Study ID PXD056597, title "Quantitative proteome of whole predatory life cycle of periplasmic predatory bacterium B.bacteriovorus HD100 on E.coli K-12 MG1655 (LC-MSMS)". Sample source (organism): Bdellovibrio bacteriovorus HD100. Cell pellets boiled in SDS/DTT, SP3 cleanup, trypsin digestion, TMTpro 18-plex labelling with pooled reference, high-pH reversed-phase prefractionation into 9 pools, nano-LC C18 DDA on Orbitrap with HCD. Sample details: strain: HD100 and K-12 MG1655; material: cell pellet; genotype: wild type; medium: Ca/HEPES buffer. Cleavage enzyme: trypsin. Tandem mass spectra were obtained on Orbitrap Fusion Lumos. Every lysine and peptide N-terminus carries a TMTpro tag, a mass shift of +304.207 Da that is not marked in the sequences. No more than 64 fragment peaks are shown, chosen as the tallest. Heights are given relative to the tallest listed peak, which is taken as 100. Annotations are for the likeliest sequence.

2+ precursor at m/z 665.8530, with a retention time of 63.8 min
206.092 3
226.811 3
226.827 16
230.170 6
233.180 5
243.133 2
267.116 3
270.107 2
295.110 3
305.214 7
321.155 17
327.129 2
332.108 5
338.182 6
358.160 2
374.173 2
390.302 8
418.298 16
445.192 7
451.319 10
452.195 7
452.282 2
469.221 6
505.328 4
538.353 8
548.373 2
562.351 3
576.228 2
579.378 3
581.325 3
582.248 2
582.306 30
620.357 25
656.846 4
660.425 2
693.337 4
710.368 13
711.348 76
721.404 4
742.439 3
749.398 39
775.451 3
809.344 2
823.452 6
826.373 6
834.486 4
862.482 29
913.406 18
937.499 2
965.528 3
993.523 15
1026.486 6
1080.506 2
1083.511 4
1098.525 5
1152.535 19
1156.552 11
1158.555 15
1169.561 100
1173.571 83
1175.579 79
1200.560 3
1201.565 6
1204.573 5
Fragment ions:
y5 711.348
b4 749.398
y4 582.306
b5 862.482
b3 620.357
y7 913.406
y2-NH3 321.155
b1 418.298
b6 993.523
a1 390.302
int(SDEL) 445.192
y3-NH3 452.195
cleaved tag 305.214
y2 338.182
y6 826.373
y3 469.221
int(SDE) 332.108
a5 834.486
b2 505.328
y5-H2O 693.337
a4 721.404
p-H2O^2 656.846
a6 965.528
int(DEL) 358.160
y6-NH3 809.344
int(ELM) 374.173
Best match: ISDELMYR - 99%
Modified residues: only the fixed ones | Molecular formula: C52[13C]7H96N12[15N]2O18S | Mass error: -0.7 ppm | Intensity explained: 44% | Backbone bonds with an ion: 6 of 7 | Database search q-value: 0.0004 | Taxon: Bdellovibrio bacteriovorus | Precursor neutral mass: 1329.691 Da | Residues whose order the peaks leave open: Y7-R8
Apparently also in the isolation window: FEELNSTEYQK/3 at m/z 666.02, with y1 451.319, y2 579.378, b2 581.325, b3 710.368, y3 742.439, b4 823.452, b5 937.499